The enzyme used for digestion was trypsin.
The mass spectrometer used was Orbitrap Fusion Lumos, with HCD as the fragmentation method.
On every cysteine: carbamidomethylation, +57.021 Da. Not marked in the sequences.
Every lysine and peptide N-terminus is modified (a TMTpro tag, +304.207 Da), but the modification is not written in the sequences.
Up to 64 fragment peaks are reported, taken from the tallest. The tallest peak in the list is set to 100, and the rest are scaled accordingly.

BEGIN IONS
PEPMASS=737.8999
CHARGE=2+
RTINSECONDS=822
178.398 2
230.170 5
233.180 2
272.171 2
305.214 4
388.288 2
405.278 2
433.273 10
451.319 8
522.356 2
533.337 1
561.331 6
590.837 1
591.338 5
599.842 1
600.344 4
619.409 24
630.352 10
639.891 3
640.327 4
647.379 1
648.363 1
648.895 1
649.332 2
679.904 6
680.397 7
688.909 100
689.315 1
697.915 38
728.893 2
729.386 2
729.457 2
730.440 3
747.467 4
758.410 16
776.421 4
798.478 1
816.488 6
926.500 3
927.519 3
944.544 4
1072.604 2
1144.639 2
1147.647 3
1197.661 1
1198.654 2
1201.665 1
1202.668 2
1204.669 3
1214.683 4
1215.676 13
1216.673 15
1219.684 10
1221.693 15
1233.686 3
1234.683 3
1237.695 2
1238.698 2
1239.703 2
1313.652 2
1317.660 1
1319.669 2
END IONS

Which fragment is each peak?
451.319: y1 +K, 522.356: y2 +A, 619.409: y3 +P, 747.467: y4 +Q, 433.273: b1 +Q, 561.331: b2 +Q, 729.457: y4-H2O, 730.440: y4-NH3, 816.488: y5-H3PO4, 944.544: y6-H3PO4, 630.352: b3-H3PO4, 758.410: b4-H3PO4, 926.500: b6-H3PO4, 405.278: a1, 533.337: a2, 688.909: parent-H3PO4^2+, 728.893: parent-H2O^2+, 729.386: parent-NH3^2+, 305.214: tag ion

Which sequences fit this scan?
QQS[Phospho]QPAK
Assignment confidence: 0.99